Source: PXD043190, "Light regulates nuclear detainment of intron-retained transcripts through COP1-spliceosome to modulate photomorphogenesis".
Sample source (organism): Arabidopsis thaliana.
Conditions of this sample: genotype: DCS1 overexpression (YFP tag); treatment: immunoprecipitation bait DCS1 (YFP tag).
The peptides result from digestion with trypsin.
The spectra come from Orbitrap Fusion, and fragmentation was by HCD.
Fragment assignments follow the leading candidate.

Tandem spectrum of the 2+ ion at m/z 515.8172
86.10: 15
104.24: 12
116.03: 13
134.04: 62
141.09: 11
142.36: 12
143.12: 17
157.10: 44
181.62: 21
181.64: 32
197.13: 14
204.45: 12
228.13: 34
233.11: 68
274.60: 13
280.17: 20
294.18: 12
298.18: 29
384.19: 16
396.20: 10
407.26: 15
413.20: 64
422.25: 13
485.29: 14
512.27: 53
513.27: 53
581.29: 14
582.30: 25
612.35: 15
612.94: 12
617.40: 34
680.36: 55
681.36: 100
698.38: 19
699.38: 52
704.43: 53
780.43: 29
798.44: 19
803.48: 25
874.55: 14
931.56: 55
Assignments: 294.18 y2 | 407.26 y3 | 617.40 y5 | 704.43 y6 | 931.56 y9 | 157.10 b2 | 228.13 b3 | 280.17 SPI-H2O internal | 298.18 SPI internal | 86.10 immonium L/I
Rank 1: VGAVSPILFK
ID confidence: 99%
Elemental formula: C50H83N11O12; Theoretical neutral mass: 1029.6223 Da; Precursor mass error: -2.3 ppm; Share of listed intensity explained: 26%; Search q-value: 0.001